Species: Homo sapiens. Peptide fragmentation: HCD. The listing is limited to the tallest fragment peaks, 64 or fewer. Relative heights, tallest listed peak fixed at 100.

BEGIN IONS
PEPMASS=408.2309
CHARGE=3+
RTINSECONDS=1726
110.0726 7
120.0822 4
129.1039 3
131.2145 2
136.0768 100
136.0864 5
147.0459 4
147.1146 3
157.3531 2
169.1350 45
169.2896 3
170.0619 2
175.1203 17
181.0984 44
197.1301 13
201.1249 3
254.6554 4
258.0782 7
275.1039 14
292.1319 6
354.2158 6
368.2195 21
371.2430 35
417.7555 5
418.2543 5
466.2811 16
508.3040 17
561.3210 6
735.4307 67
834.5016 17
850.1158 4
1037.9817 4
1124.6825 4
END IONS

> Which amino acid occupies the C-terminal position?
Arginine [R].

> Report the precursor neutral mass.
1221.671 Da, i.e. (m/z − 1.00728) × 3.

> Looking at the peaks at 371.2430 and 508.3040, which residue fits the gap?
For a gap of 137.0610, the match is histidine (H), with residue mass 137.0589.

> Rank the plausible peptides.
YQPVGGIHPVR, 99%

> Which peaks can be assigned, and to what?
m/z 110.0726: imm. H
m/z 136.0768: imm. Y
m/z 169.1350: internal PV-CO
m/z 175.1203: y1
m/z 197.1301: internal PV
m/z 254.6554: y4 2+
m/z 275.1039: b2-NH3
m/z 292.1319: b2
m/z 354.2158: y3-NH3
m/z 368.2195: y7 2+
m/z 371.2430: y3
m/z 417.7555: y8 2+
m/z 466.2811: y9 2+
m/z 508.3040: y4
m/z 561.3210: internal PVGGIH
m/z 735.4307: y7
m/z 834.5016: y8